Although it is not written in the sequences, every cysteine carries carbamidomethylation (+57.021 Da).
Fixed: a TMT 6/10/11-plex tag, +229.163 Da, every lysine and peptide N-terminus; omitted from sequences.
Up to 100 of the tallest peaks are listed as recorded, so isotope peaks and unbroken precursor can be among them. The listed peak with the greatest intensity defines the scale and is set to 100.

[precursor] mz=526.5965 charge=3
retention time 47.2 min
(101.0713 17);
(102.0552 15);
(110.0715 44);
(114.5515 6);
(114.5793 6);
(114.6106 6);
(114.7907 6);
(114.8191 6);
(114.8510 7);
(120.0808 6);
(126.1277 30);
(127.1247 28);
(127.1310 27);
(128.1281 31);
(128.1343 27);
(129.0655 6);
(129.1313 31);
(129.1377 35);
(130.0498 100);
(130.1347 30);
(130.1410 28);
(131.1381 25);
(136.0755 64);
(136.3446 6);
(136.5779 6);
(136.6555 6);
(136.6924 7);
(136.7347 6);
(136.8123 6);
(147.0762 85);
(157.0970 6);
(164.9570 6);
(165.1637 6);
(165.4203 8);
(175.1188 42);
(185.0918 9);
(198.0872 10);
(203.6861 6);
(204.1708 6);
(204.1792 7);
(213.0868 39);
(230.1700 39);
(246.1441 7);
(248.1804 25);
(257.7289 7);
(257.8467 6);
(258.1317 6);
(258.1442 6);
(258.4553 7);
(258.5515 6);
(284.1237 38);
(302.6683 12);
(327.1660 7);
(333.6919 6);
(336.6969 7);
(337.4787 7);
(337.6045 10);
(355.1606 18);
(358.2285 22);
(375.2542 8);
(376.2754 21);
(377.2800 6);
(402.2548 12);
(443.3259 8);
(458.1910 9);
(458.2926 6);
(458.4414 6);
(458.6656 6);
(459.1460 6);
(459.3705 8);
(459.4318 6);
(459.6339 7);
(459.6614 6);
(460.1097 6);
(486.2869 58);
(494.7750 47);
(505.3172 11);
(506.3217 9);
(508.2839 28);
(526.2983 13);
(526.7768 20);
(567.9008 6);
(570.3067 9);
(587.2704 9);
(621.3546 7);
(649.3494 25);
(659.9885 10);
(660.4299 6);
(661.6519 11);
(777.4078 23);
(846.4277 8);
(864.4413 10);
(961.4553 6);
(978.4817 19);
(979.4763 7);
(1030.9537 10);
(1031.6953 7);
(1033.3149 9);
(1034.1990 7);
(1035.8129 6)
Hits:
* QQYQSNPDAAVQ, 0.99
Explained intensity: 48%
Bonds covered: 8 of 11
Precursor neutral mass: 1576.768 Da
Residues whose order the peaks leave open: P7-A10
What each peak is: immonium Q 101.0713; reporter ion 126.1277; reporter ion 127.1247; reporter ion 127.1310; reporter ion 128.1281; reporter ion 128.1343; y1-H2O 129.0655; reporter ion 129.1313; reporter ion 129.1377; reporter ion 130.1347; reporter ion 130.1410; reporter ion 131.1381; immonium Y 136.0755; y1 147.0762; tag ion 230.1700; y2 246.1441; int. PDA 284.1237; int. PDAA 355.1606; b1 358.2285; a2 458.2926; b2 486.2869; a3 621.3546; b3 649.3494; b4 777.4078; b5-H2O 846.4277; b5 864.4413; b6-NH3 961.4553; b6 978.4817; b6 13C 979.4763

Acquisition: This one is from Mus musculus. Peptides were produced with trypsin as the protease. The measurements used Q Exactive as the mass spectrometer and HCD for fragmentation.